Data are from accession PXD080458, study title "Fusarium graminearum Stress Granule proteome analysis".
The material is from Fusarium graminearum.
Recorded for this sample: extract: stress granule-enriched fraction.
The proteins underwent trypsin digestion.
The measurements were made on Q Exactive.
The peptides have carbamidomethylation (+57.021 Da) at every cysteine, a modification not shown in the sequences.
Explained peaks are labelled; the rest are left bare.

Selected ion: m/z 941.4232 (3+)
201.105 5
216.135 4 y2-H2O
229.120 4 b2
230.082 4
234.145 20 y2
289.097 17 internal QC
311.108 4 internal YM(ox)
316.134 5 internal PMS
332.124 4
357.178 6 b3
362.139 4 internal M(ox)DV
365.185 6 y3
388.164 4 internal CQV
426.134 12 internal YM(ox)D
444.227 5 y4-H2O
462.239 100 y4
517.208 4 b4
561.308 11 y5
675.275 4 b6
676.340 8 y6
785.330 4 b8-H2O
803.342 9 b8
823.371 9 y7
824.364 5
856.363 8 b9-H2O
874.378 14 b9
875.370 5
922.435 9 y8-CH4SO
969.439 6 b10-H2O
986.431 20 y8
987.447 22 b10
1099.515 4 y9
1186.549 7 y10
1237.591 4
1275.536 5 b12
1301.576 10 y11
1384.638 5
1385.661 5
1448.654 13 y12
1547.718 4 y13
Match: VEQCGTGAALCQVFDSIYM(ox)DVPMSK (secure)
Modified residues: oxidation on M19
Elemental formula: C119H188N30O41S4
Theoretical neutral mass: 2821.2431 Da
Error: +1.7 ppm
Matched intensity: 91%
Bonds covered: 19 of 24
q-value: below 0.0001
Protein match: End binding 1 protein (FUG_LOCUS103818, A0A1B0P444)
Organism: Gibberella zeae
Neutral mass: 2821.248 Da